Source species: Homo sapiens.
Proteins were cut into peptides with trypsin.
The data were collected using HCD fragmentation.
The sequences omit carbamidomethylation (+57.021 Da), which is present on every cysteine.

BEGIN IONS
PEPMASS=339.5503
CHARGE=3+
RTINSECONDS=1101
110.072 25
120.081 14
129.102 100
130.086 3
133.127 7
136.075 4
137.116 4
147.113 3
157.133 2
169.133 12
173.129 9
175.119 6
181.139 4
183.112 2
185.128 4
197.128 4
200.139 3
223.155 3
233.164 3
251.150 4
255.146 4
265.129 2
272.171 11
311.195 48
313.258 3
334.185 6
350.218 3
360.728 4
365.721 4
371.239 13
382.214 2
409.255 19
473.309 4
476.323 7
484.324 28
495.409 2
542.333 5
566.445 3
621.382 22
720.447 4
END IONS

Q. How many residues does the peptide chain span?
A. 9 residues.

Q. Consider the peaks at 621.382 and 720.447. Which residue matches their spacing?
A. Observed difference: 99.065. Matching residue: valine (V). Residue mass: 99.068.

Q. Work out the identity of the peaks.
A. 311.195 is y5++ | 484.324 is y4 | 110.072 is imm(H) | 621.382 is y5 | 409.255 is y7++ | 371.239 is y3 | 169.133 is internal-PV-CO | 272.171 is y2 | 175.119 is y1 | 334.185 is internal-PVH | 197.128 is internal-PV | 255.146 is y2-NH3 | 251.150 is internal-HL | 360.728 is y6++ | 720.447 is y6 | 200.139 is b2 | 223.155 is internal-HL-CO | 350.218 is internal-VHL | 183.112 is b2-NH3

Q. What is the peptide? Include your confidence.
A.
* AKPVHLVPR - 0.99

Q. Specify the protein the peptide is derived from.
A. Epithelial-stromal interaction protein 1 (EPSTI1, Q96J88), residues 100 to 108.

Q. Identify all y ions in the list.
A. y1, y2, y3, y4, y5, y6 and y7.

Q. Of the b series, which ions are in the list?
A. b2.

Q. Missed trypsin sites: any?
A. None.